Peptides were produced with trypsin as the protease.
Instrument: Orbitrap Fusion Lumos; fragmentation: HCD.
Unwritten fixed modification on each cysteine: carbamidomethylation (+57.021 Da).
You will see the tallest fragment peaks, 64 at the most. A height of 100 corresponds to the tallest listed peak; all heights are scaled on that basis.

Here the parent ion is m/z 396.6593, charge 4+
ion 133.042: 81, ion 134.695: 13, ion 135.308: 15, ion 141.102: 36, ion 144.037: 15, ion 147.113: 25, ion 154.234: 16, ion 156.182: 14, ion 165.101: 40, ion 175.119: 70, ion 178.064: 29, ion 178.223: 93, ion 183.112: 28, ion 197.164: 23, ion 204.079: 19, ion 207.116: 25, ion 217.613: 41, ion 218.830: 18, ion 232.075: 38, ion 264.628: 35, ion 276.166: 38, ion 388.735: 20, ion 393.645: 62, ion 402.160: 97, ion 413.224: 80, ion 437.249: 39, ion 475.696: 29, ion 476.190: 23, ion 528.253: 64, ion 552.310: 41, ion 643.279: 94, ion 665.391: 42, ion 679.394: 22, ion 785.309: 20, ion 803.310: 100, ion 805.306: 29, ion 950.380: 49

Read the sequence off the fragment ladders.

The neutral mass calculated from the precursor m/z 396.6593 and charge 4+ is 1582.608 Da.

y fragments, read from the C-terminus, starting with one water and one proton (19.018):
y1 175.119: +156.101 = R
y2 276.166: +101.047 = T
y3 413.224: +137.058 = H
y4 528.253: +115.029 = D
y5 643.279: +115.026 = D
y6 803.310: +160.031 = C(+57.02)
y7 950.380: +147.070 = F
MH+ - last y ion: 633.24 = a gap, left open

Together the steps give <633.24>FCDDHTR, with each open stretch written as its mass.

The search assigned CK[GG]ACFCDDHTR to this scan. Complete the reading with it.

633.24 = C[Carbamidomethyl]K[GG]AC[Carbamidomethyl] (calculated 633.236)
Peptide mass: 1582.608 Da (calculated).

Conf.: 0.99
What each peak is: y6 = 803.310 | y6++ = 402.160 | y5 = 643.279 | a1 = 133.042 | y3 = 413.224 | y1 = 175.119 | y4 = 528.253 | y6-NH3++ = 393.645 | y7 = 950.380 | int(AC) = 232.075 | y2 = 276.166 | y4++ = 264.628 | y7++ = 475.696 | y3++ = 207.116 | y6-H2O = 785.309 | int(AC-CO) = 204.079